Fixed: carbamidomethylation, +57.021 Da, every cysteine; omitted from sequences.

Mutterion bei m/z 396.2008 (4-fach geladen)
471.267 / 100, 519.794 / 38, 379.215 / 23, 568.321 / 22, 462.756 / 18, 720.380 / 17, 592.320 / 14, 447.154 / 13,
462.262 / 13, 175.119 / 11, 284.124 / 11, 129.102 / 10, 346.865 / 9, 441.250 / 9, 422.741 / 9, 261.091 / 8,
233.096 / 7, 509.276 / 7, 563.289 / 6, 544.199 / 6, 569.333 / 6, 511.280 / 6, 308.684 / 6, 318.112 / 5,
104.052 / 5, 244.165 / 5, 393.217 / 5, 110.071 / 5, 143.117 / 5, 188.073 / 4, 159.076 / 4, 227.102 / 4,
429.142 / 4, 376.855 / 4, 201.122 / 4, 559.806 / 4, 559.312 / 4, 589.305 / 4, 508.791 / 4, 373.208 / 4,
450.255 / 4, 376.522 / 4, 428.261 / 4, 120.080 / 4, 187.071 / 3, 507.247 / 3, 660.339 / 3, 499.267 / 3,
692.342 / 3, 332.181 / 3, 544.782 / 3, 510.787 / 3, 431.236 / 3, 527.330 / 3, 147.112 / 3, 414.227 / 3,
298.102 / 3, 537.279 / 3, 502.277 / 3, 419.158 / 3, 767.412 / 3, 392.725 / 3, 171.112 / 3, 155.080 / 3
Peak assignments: 175.12 is y(1), 244.17 is y(3)++, 308.68 is y(4)++, 373.21 is y(5)++, 422.74 is y(6)++, 471.27 is y(7)++, 519.79 is y(8)++, 346.87 is y(8)+++, 568.32 is y(9)++, 379.22 is y(9)+++, 261.09 is b(2), 318.11 is b(3), 447.15 is b(4), 414.23 is y(6)-NH3++, 462.26 is y(7)-H2O++, 462.76 is y(7)-NH3++, 510.79 is y(8)-H2O++, 511.28 is y(8)-NH3++, 559.31 is y(9)-H2O++, 559.81 is y(9)-NH3++, 429.14 is b(4)-H2O, 233.10 is a(2), 419.16 is a(4), 159.08 is int. EG-CO, 187.07 is int. EG, 227.10 is int. EP, 284.12 is int. GEP, 767.41 is int. PVEERR, 104.05 is immonium M
Proposed peptide: MEGEPPPVEERRR (0.99)
Molecular formula: C65H108N22O22S
Calculated monoisotopic mass: 1580.7729 Da
Precursor error: +0.7 ppm
Explained intensity: 67%
Observed mass: 1580.774 Da
Residues the ladder does not order: M1-E2

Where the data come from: The data were collected using HCD fragmentation. Material: synthetic peptides.